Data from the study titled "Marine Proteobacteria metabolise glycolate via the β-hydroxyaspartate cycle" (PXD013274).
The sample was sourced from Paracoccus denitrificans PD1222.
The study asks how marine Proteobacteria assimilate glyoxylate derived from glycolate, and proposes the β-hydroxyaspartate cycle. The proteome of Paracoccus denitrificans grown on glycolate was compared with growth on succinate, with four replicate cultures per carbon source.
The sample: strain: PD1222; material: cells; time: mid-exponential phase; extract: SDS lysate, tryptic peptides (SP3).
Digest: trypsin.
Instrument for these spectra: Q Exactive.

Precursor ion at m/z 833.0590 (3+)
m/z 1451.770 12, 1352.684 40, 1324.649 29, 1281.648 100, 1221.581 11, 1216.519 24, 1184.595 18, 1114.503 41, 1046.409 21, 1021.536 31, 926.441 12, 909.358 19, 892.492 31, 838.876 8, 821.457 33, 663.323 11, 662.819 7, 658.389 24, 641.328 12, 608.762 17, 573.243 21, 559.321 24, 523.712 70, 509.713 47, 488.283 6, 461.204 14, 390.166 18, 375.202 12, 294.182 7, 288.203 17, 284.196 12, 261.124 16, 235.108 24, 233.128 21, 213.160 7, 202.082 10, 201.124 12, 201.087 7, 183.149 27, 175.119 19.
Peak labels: {"y1+": 175.119, "int(EA)": 201.087, "int(PY-CO)": 233.128, "a2+": 235.108, "int(PY)": 261.124, "int(VAL)": 284.196, "y3+": 375.202, "int(PYE)": 390.166, "int(APYE)": 461.204, "y4+": 488.283, "b8++": 523.712, "y5+": 559.321, "b9++": 573.243, "b10++": 608.762, "y11++": 641.328, "y6+": 658.389, "y7+": 821.457, "y8+": 892.492, "b7+": 909.358, "y9+": 1021.536, "b8+": 1046.409, "y10+": 1184.595, "b10+": 1216.519, "y11+": 1281.648, "y12+": 1352.684, "y13+": 1451.770}
Potential peptides:
1. DFTHTC(cam)FHVAPYEAYVALAER | confident, 99%
Mods: carbamidomethylation on C6; Chemical formula: C114H161N29O33S; Precursor error: +0.8 ppm; Share of listed intensity explained: 72%; Bond coverage: 13 of 20; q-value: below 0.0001; Protein: 5-aminovalerate transaminase (Pden_4414, A1BAD4); Position in protein: 70-90; Organism: Paracoccus denitrificans; Measured neutral mass: 2496.155 Da